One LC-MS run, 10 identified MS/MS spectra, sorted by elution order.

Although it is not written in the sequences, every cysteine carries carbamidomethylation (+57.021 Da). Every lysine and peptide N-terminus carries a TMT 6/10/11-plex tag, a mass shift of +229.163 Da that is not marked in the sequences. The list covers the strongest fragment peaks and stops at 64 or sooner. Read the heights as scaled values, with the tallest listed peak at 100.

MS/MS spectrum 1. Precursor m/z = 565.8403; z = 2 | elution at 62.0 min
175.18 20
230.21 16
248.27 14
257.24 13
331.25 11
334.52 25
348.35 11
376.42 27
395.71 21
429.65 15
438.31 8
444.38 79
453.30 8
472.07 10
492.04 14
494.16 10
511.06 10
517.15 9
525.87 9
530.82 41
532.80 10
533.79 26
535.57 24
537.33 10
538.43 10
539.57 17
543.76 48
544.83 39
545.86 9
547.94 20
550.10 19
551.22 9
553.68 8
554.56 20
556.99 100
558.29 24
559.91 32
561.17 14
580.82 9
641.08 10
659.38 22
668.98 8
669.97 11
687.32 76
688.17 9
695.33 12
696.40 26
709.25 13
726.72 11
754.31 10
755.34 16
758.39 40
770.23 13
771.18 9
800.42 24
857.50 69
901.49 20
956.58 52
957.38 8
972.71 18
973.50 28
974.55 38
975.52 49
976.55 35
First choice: TINEAVVR
ID confidence: 99%
Runners-up: none
What each peak is:
- y_1, 175.18
- y_6, 687.32
- y_7, 800.42
- b_1, 331.25
- b_3, 558.29
- b_5, 758.39
- b_6, 857.50
- b_7, 956.58
- a_4, 659.38
- b_2 or y_4, 444.38
- prec-H2O++, 556.99
- y_6 isotope, 688.17
- b_7 isotope, 957.38

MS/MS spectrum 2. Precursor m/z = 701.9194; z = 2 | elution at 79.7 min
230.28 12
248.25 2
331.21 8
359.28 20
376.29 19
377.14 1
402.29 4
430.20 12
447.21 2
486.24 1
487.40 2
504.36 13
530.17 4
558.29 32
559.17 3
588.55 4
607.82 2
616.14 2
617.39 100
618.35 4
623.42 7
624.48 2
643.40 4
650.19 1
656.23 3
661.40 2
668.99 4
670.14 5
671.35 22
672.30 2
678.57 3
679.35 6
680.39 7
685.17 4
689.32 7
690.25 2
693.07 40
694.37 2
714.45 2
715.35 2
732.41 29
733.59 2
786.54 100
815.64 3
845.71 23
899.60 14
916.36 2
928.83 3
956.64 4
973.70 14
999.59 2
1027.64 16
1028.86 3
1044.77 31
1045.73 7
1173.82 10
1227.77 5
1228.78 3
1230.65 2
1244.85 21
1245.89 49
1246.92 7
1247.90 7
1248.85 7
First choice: EAQIDLQK
ID confidence: 99%
Runners-up: none
What each peak is:
- y_1, 376.29
- y_2, 504.36
- y_3, 617.39
- y_4, 732.41
- y_5, 845.71
- y_6, 973.70
- y_7, 1044.77
- b_1, 359.28
- b_2, 430.20
- b_3, 558.29
- b_4, 671.35
- b_5, 786.54
- b_6, 899.60
- b_7, 1027.64
- y_4-H2O, 714.45
- y_6-NH3, 956.64
- a_1, 331.21
- a_2, 402.29
- a_4, 643.40
- a_7, 999.59
- prec-H2O++, 693.07
- y_1 isotope, 377.14
- b_3 isotope, 559.17
- y_3 isotope, 618.35
- b_4 isotope, 672.30
- y_4 isotope, 733.59
- y_7 isotope, 1045.73

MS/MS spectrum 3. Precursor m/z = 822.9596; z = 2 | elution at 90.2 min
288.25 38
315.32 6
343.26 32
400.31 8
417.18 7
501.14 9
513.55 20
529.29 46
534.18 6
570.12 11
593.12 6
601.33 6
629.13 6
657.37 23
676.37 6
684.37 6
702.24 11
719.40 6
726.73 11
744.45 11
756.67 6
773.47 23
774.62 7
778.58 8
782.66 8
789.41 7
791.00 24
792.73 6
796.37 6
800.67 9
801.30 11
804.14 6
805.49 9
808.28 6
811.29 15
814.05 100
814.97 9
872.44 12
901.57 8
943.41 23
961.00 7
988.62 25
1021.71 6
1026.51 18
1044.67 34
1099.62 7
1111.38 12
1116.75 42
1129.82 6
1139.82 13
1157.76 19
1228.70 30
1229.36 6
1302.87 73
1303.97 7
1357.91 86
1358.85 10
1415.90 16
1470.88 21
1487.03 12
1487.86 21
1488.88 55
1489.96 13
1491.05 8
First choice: LGEQSQATIAELR
ID confidence: 99%
Runners-up: none
What each peak is:
- y_2, 288.25
- y_3, 417.18
- y_5, 601.33
- y_6, 702.24
- y_7, 773.47
- y_8, 901.57
- y_9, 988.62
- y_10, 1116.75
- y_12, 1302.87
- b_1, 343.26
- b_3, 529.29
- b_4, 657.37
- b_5, 744.45
- b_6, 872.44
- b_7, 943.41
- b_8, 1044.67
- b_9, 1157.76
- b_10, 1228.70
- b_11, 1357.91
- b_12, 1470.88
- y_6-H2O, 684.37
- y_7-NH3, 756.67
- y_10-NH3, 1099.62
- b_8-H2O, 1026.51
- b_9-H2O, 1139.82
- a_1, 315.32
- a_9, 1129.82
- prec-H2O++, 814.05
- y_7 isotope, 774.62
- y_12 isotope, 1303.97
- b_11 isotope, 1358.85

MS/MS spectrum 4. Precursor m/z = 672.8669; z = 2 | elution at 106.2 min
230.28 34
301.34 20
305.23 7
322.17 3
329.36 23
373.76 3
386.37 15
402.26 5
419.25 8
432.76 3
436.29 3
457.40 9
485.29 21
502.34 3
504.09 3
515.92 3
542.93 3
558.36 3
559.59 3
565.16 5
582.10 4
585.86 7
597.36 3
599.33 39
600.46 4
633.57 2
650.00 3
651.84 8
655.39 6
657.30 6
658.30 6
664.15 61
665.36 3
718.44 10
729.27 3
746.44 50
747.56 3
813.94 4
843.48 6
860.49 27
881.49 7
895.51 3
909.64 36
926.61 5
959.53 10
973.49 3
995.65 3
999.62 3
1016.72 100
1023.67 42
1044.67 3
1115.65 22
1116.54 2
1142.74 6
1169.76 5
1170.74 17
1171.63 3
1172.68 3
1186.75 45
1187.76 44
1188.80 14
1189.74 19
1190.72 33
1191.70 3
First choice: VGVNFYNFR
ID confidence: 99%
Runners-up: none
What each peak is:
- y_2, 322.17
- y_3, 436.29
- y_4, 599.33
- y_5, 746.44
- y_6, 860.49
- y_7, 959.53
- y_8, 1016.72
- b_1, 329.36
- b_2, 386.37
- b_3, 485.29
- b_6, 909.64
- b_7, 1023.67
- b_8, 1170.74
- y_2-NH3, 305.23
- y_3-NH3, 419.25
- y_6-NH3, 843.48
- y_8-NH3, 999.62
- a_1, 301.34
- a_3, 457.40
- a_5, 718.44
- a_7, 995.65
- a_8, 1142.74
- prec-H2O++, 664.15
- y_4 isotope, 600.46
- y_5 isotope, 747.56
- b_8 isotope, 1171.63

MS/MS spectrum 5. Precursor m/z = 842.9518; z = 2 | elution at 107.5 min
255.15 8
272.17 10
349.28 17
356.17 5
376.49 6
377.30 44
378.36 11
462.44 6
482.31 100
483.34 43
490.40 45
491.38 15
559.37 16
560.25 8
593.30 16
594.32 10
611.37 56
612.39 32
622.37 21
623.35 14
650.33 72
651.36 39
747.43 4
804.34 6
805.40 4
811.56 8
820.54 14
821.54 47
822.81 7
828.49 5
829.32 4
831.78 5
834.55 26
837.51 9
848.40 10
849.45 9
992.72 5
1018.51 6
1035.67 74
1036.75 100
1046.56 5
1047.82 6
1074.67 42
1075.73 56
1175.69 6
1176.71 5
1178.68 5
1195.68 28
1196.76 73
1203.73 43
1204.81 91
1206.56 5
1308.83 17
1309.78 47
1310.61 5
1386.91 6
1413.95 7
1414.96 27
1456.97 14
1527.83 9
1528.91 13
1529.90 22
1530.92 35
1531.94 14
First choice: FLCPTPEEPIPR
ID confidence: 99%
Runners-up: none
What each peak is:
- y_2, 272.17
- y_4, 482.31
- y_5, 611.37
- y_7, 837.51
- y_9, 1035.67
- y_10, 1195.68
- y_11, 1308.83
- b_1, 377.30
- b_2, 490.40
- b_3, 650.33
- b_4, 747.43
- b_5, 848.40
- b_7, 1074.67
- b_8, 1203.73
- b_10, 1413.95
- y_2-NH3, 255.15
- y_9-NH3, 1018.51
- y_10-NH3, 1178.68
- a_1, 349.28
- a_2, 462.44
- a_3, 622.37
- a_7, 1046.56
- a_8, 1175.69
- a_5 or y_7-NH3, 820.54
- b_1 isotope, 378.36
- y_4 isotope, 483.34
- b_2 isotope, 491.38
- b_3 isotope, 651.36

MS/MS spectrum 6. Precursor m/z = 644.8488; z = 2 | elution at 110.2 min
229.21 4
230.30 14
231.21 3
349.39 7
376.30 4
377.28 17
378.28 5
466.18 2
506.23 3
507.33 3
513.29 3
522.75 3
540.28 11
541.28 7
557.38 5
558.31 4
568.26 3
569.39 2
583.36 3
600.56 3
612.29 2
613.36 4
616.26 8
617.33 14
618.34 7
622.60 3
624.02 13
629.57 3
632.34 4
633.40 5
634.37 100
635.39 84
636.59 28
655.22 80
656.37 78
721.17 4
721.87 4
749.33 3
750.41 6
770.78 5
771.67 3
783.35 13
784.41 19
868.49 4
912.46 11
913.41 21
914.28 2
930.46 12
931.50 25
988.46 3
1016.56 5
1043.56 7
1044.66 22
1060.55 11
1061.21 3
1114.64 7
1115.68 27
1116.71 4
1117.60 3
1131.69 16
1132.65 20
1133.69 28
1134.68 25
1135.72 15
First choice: FYDQFLAR
ID confidence: 99%
Runners-up: none
What each peak is:
- y_4, 506.23
- y_5, 634.37
- y_6, 749.33
- y_7, 912.46
- b_1, 377.28
- b_2, 540.28
- b_3, 655.22
- b_4, 783.35
- b_5, 930.46
- b_6, 1043.56
- b_7, 1114.64
- y_2-NH3, 229.21
- y_5-NH3, 617.33
- b_5-NH3, 913.41
- a_1, 349.39
- b_1 isotope, 378.28
- y_5-NH3 isotope, 618.34
- b_5-NH3 isotope, 914.28

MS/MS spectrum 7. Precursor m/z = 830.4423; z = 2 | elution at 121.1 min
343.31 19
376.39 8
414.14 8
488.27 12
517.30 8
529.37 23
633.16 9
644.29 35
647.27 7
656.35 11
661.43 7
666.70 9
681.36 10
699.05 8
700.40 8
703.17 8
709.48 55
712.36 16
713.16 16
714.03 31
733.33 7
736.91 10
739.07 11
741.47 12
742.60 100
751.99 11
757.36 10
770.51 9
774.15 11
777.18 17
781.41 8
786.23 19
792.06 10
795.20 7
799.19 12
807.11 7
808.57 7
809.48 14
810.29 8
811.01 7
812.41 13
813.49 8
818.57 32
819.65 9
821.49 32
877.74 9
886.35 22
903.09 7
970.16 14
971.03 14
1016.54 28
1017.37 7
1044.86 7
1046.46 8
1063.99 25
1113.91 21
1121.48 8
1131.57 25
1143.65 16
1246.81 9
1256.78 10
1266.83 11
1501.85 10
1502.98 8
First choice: ALDDLEQELTQR
ID confidence: 99%
Runners-up: none
What each peak is:
- y_4, 517.30
- y_8, 1016.54
- y_9, 1131.57
- y_10, 1246.81
- b_2, 414.14
- b_3, 529.37
- b_4, 644.29
- b_5, 757.36
- b_8, 1143.65
- b_9, 1256.78
- b_6 or y_7-NH3, 886.35
- prec-H2O++, 821.49
- y_8 isotope, 1017.37

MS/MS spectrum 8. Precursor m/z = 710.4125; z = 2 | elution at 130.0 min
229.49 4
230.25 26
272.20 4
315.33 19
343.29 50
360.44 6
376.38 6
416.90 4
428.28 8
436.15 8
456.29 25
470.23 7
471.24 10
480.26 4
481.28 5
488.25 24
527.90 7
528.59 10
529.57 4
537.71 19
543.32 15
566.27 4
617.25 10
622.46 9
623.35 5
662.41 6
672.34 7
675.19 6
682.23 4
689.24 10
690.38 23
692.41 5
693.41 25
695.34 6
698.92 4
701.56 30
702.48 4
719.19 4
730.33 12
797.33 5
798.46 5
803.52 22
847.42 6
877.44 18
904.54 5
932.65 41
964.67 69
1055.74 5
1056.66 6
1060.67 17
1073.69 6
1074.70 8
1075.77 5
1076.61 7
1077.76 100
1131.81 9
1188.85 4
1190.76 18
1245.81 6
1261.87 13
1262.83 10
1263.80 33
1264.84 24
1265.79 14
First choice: LISFLEQAGGR
ID confidence: 99%
Runners-up: none
What each peak is:
- y_5, 488.25
- y_6, 617.25
- y_7, 730.33
- y_8, 877.44
- y_9, 964.67
- y_10, 1077.76
- b_1, 343.29
- b_2, 456.29
- b_3, 543.32
- b_4, 690.38
- b_5, 803.52
- b_6, 932.65
- b_7, 1060.67
- b_10, 1245.81
- y_3-NH3, 272.20
- y_5-H2O, 470.23
- y_5-NH3, 471.24
- b_4-H2O, 672.34
- a_1, 315.33
- a_2, 428.28
- a_4, 662.41
- a_6, 904.54
- prec-H2O++, 701.56

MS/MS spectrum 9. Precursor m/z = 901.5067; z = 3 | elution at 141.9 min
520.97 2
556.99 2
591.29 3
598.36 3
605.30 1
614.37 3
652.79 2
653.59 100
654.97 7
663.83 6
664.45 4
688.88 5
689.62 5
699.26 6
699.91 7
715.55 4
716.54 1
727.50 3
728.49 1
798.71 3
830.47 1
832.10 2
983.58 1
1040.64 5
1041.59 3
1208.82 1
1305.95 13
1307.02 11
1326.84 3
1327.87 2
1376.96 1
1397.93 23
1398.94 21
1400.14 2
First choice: LAAIEAGQEDVAPPAPLDPLEK
ID confidence: 90%
Runners-up: none
What each peak is:
- y_4, 715.55
- y_7, 1040.64
- y_7++, 520.97
- y_9, 1208.82
- y_10, 1305.95
- y_10++, 653.59
- y_11, 1376.96
- y_11++, 688.88
- b_4, 598.36
- b_5, 727.50
- b_6, 798.71
- b_8, 983.58
- b_11, 1326.84
- b_12, 1397.93
- b_15++, 832.10
- b_11-H2O++, 654.97
- y_4 isotope, 716.54
- b_5 isotope, 728.49
- y_7 isotope, 1041.59
- y_10 isotope, 1307.02
- b_11 isotope, 1327.87
- b_12 isotope, 1398.94

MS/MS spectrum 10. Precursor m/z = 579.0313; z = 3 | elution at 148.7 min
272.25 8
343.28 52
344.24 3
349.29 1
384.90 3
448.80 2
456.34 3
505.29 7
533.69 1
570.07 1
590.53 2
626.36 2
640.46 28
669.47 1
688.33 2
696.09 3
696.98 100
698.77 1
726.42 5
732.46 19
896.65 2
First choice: VLLAAAQLGNVLAPR
ID confidence: 99%
Runners-up: none
What each peak is:
- y_2, 272.25
- y_3, 343.28
- y_4, 456.34
- y_6, 669.47
- y_7, 726.42
- b_4, 626.36
- b_6++, 384.90
- b_7, 896.65
- b_8++, 505.29
- b_11++, 640.46
- b_12++, 696.98
- b_13++, 732.46

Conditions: The sample was taken from Paratrimastix pyriformis. Sample details: material: cells; tmt channels: differential centrifugation subcellular fractions (LOPIT). Protein digestion was performed with trypsin. Fragmentation by CID; spectra measured on Orbitrap Fusion. Fragment m/z values are accurate only to about 0.5.